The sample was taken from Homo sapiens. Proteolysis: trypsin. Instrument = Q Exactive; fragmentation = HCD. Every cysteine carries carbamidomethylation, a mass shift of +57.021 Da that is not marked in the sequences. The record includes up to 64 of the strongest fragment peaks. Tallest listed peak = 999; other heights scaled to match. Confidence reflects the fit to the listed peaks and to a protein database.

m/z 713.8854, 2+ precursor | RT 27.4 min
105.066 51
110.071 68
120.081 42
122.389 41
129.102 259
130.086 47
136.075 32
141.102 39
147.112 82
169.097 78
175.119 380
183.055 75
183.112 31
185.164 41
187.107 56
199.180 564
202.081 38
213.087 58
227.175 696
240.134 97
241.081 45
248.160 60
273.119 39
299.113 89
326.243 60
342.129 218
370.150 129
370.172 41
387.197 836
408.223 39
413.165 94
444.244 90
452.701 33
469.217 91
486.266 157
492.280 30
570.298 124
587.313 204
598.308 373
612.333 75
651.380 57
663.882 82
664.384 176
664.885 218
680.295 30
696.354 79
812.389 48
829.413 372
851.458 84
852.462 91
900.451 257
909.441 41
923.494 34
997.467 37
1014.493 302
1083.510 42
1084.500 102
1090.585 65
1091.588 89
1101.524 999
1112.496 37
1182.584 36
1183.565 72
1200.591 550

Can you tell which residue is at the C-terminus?
Arginine [R].

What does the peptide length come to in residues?
The peptide is 13 residues long.

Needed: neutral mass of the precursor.
The neutral mass is 1425.756 Da, from (m/z − 1.00728) × 2.

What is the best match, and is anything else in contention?
LLVSNANQTVPDR
ID confidence: secure
Close rivals: -

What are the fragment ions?
169.097: internal VS-H2O; 175.119: y1+; 187.107: internal VS; 199.180: a2+; 202.081: internal SN; 213.087: internal PD; 227.175: b2+; 273.119: y2-NH3+; 326.243: b3+; 370.172: y3-NH3+; 387.197: y3+; 486.266: y4+; 587.313: y5+; 812.389: y7-NH3+; 829.413: y7+; 900.451: y8+; 923.494: b9-H2O+; 997.467: y9-NH3+; 1014.493: y9+; 1083.510: y10-H2O+; 1084.500: y10-NH3+; 1101.524: y10+; 1182.584: y11-H2O+; 1183.565: y11-NH3+; 1200.591: y11+